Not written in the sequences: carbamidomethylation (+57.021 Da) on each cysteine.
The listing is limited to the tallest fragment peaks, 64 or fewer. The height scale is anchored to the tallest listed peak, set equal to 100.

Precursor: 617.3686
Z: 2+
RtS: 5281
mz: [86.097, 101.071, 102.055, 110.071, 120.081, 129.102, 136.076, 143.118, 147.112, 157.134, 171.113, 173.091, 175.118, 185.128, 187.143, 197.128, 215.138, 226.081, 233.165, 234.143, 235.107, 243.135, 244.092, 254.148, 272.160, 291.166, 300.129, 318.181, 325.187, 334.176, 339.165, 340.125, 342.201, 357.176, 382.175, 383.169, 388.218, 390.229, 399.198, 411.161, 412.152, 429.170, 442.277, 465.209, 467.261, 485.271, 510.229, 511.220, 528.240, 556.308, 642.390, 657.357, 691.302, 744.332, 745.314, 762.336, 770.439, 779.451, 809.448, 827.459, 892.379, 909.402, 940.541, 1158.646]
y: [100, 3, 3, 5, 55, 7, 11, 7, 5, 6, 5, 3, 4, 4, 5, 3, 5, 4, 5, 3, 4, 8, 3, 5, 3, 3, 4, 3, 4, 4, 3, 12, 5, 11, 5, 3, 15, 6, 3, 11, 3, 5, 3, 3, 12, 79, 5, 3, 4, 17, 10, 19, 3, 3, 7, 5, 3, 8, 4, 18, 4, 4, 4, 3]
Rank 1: LEVLHSLPAVR - 60%
Peak identities: 86.097 = immonium L/I, 102.055 = immonium E, 110.071 = immonium H, 175.118 = y1, 215.138 = a2, 243.135 = b2, 342.201 = b3, 390.229 = y7++, 442.277 = y4, 642.390 = y6, 779.451 = y7

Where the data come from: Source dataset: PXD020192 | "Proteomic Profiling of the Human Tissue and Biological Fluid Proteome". The sample material stems from Homo sapiens. The sample: material: frontal cortex; clinical group: normal. Enzyme used for proteolysis: trypsin. How were the spectra acquired? On Q Exactive HF, using HCD.